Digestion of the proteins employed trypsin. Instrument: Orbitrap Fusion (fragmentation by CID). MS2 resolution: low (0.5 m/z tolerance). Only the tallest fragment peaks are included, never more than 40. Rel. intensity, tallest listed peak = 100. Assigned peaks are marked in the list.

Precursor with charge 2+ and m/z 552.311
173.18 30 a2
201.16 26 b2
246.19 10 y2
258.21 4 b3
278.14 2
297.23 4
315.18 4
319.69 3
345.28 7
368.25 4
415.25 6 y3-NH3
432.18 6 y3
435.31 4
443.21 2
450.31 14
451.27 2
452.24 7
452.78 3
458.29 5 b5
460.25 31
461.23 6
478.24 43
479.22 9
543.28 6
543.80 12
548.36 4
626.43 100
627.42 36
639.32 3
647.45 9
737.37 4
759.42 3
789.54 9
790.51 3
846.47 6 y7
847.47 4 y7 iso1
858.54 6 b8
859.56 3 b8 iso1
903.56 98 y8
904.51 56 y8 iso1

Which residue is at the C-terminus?
The residue is arginine (R).

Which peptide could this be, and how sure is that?
ISGTVTIWAR
Probability correct: 0.98

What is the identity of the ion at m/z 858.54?
What appears at m/z 858.54 is b8, namely the first 8 residues (ISGTVTIW), charge 1+.

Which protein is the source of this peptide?
Uncharacterized protein (AB1Y20_021572, A0AB34JJ21), residues 485 to 494.

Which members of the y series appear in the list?
y2, y3, y7 and y8.

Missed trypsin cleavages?
Missed sites: 0.